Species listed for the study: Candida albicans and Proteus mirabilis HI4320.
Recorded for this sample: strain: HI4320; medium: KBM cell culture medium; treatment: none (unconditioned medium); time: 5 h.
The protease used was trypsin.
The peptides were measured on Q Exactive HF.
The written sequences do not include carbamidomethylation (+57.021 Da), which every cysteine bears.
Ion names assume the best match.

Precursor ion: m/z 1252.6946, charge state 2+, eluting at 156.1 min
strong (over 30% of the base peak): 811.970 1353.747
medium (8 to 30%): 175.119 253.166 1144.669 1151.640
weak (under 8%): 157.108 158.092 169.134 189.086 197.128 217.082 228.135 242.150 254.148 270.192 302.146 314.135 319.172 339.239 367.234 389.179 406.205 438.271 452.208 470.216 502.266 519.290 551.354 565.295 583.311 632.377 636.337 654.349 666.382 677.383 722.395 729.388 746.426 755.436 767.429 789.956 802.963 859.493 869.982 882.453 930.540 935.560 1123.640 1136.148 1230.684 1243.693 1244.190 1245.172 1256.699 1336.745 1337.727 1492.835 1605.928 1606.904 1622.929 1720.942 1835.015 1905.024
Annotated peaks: 175.119 (y1 +R), 319.172 (y3 +GS), 406.205 (y4 +S), 519.290 (y5 +L), 632.377 (y6 +L), 746.426 (y7 +N), 859.493 (y8 +L), 930.540 (y9 +A), 1256.699 (y12 +PTQ), 1353.747 (y13 +P), 677.383 (y13²⁺), 755.436 (y14²⁺ +R), 1622.929 (y15 +I), 811.970 (y15²⁺), 1144.669 (y22²⁺), 217.082 (b2 +SE), 314.135 (b3 +P), 470.216 (b5 +VG), 583.311 (b6 +L), 654.349 (b7 +A), 767.429 (b8 +L), 882.453 (b9 +D), 1151.640 (b11 +IR), 157.108 (y1-H2O), 158.092 (y1-NH3), 302.146 (y3-NH3), 389.179 (y4-NH3), 502.266 (y5-NH3), 729.388 (y7-NH3), 1336.745 (y13-NH3), 1492.835 (y14-NH3), 1605.928 (y15-NH3), 802.963 (y15-H2O²⁺), 1720.942 (y16-NH3), 1905.024 (y18-NH3), 1136.148 (y22-NH3²⁺), 452.208 (b5-H2O), 565.295 (b6-H2O), 636.337 (b7-H2O), 1230.684 (b12-H2O), 189.086 (a2), 1123.640 (a11), 1243.693 (precursor-H2O²⁺), 1244.190 (precursor-NH3²⁺), 169.134 (internal PV-CO), 197.128 (internal PV), 228.135 (internal LN), 242.150 (internal GLA), 254.148 (internal PVG), 270.192 (internal IR), 367.234 (internal PVGL), 438.271 (internal PVGLA), 551.354 (internal PVGLAL)
Peptide call: SEPVGLALDIRPPTQALNLLSGSR 99%
Error: -0.5 ppm | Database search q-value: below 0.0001 | Measured neutral mass: 2503.375 Da